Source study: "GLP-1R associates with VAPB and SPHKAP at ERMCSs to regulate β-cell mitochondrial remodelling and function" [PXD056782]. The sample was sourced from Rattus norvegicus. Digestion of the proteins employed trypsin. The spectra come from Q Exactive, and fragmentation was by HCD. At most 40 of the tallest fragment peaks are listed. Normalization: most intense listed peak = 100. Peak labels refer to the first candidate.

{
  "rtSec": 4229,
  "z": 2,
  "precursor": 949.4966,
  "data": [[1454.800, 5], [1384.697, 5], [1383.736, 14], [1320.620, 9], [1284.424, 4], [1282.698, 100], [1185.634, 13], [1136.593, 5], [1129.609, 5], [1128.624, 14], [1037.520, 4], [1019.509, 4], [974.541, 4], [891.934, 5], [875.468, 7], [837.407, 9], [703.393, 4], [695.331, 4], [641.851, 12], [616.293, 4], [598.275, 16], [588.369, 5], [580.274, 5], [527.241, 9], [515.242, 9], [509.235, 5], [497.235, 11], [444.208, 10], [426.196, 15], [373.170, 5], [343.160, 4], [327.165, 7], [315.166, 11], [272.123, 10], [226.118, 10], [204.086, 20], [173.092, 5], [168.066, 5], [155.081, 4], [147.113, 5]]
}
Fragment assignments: y1 = 147.113, y6 = 588.369, y7 = 703.393, y9 = 875.468, y10 = 974.541, y12 = 1128.624, y13 = 1185.634, y14 = 1282.698, y14²⁺ = 641.851, y15 = 1383.736, y16 = 1454.800, b2 = 173.092, b4 = 315.166, b5 = 444.208, b6 = 515.242, b7 = 616.293, b2-H2O = 155.081, b3-H2O = 226.118, b5-H2O = 426.196, b6-H2O = 497.235, b7-H2O = 598.275, b8-H2O = 695.331, internal AAE = 272.123, internal ATPG = 327.165, internal AAEA = 343.160, internal TAAE = 373.170
Potential peptides:
1. ATAAEATPGPGVTADAASIVK (0.99)
PTMs: none | Elemental formula: C81H136N22O30 | Monoisotopic mass: 1896.9793 Da | Precursor error: -0.3 ppm | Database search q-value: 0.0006 | From protein: H/ACA ribonucleoprotein complex subunit DKC1 (Dkc1, P40615) | Protein positions: 427-447 | Observed mass: 1896.979 Da